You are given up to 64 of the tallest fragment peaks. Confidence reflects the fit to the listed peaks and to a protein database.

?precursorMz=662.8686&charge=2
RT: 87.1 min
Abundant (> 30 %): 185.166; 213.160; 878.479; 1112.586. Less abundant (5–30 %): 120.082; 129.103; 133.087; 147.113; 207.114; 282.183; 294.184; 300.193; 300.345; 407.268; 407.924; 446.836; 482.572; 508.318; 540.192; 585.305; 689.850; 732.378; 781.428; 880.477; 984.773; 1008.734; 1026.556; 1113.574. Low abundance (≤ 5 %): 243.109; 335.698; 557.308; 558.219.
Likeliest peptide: IVSFPSWTLFK
How sure: almost certain
Also possible: n/a
Elemental formula: C67H97N13O15; Calculated monoisotopic mass: 1323.7227 Da; Intensity explained: 72%; Organism: Plasmodium falciparum; Neutral mass: 1323.723 Da; Order not shown by the fragments: I1-V2, S6-W7
Marked peaks:
120.082 immonium F
129.103 y1-H2O
147.113 y1
185.166 a2
213.160 b2
282.183 b3-H2O
294.184 y2
300.193 b3
407.268 y3
508.318 y4
585.305 internal PSWTL
732.378 internal PSWTLF
781.428 y6
878.479 y7
1112.586 y9

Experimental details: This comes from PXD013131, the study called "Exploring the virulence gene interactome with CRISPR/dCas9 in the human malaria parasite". Sample species: Plasmodium falciparum 3D7. The sample: strain: 3D7. The proteins underwent trypsin digestion. Spectra were recorded on Q Exactive HF-X using HCD fragmentation.